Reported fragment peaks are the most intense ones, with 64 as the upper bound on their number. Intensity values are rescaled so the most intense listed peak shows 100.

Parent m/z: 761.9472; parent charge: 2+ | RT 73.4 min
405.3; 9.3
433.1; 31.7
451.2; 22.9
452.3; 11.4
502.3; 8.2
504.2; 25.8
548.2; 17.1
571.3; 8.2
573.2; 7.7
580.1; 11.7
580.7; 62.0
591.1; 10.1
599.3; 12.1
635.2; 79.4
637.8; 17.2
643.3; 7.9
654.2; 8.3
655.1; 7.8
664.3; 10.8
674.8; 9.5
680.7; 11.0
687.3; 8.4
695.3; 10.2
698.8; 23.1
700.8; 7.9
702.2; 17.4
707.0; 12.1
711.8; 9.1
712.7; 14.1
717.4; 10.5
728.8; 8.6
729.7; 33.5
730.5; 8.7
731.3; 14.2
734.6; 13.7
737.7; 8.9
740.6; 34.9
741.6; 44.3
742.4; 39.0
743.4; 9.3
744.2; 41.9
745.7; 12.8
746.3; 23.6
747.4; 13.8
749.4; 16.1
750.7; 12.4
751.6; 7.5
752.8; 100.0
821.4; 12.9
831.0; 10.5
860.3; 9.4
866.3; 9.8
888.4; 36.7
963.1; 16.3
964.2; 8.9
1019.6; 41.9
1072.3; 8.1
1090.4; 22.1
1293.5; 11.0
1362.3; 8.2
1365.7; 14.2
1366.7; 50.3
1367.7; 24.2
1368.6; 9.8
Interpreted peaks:
y1+	451.2
y3+	635.2
y4+	821.4
y6+	1019.6
y7+	1090.4
b1+	433.1
b2+	504.2
b4+	702.2
b5+	888.4
a1+	405.3
a3+	573.2
parent-H2O++	752.8
Best hit: [TMTpro]-QAPTWPSK[TMTpro] 0.90
PTMs: a TMTpro tag on the N-terminus and a TMTpro tag on K8 | Molecular formula: C58[13C]14H113N13[15N]4O18 | Monoisotopic mass: 1521.8801 Da | Mass error: -0.1 ppm | Share of listed intensity explained: 33% | Cleavages seen: 5 of 7 | Observed mass: 1521.880 Da | Residues the ladder does not order: P3-T4, P6-S7

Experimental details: Taxon: Homo sapiens. Recorded for this sample: strain: THP-1; material: cells, anti-FLAG immunoprecipitate; treatment: anti-FLAG pull-down; mixed bait: parental, FLAG-KANSL2, FLAG-KANSL3, FLAG-KAT8. Digestion was done with trypsin. Spectra were recorded on Orbitrap Fusion Lumos using CID fragmentation. Expect fragment mass errors of up to 0.5 m/z.